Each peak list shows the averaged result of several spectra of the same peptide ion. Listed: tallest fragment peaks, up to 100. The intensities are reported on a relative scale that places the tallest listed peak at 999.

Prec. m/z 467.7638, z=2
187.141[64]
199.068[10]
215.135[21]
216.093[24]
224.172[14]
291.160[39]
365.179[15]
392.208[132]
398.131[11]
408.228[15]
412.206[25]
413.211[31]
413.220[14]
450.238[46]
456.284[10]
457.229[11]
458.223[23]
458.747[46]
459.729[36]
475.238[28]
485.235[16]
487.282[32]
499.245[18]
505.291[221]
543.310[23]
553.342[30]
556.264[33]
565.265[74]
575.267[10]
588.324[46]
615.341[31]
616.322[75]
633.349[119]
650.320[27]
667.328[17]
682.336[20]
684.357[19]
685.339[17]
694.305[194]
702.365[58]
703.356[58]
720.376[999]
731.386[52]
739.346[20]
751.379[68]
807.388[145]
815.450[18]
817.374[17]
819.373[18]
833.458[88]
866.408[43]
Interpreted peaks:
| m/z | ion |
|---|---|
| 720.376 | y7 |
| 505.291 | y5 |
| 392.208 | y4 |
| 633.349 | y6 |
| 833.458 | y8 |
| 616.322 | y6-17 |
| 187.141 | a2 |
| 703.356 | y7-17 |
| 702.365 | y7-18 |
| 731.386 | b7 |
| 458.747 | precursor-18^2 |
| 291.160 | y3 |
| 487.282 | y5-18 |
| 615.341 | y6-18 |
| 412.206 | b4-18 |
| 216.093 | int. SQ |
| 543.310 | b5 |
| 215.135 | b2 |
| 815.450 | y8-18 |
| 408.228 | y8-18^2 |
Candidates, best first:
- TLSQLTSGK (prob. 99%)
PTMs: none
Formula: C39H71N11O15
Matched intensity: 66%
Backbone bonds with an ion: 7 of 8
Order taken from the database: G8-K9

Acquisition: The analysed material came from Zea mays. Frag. method: CID.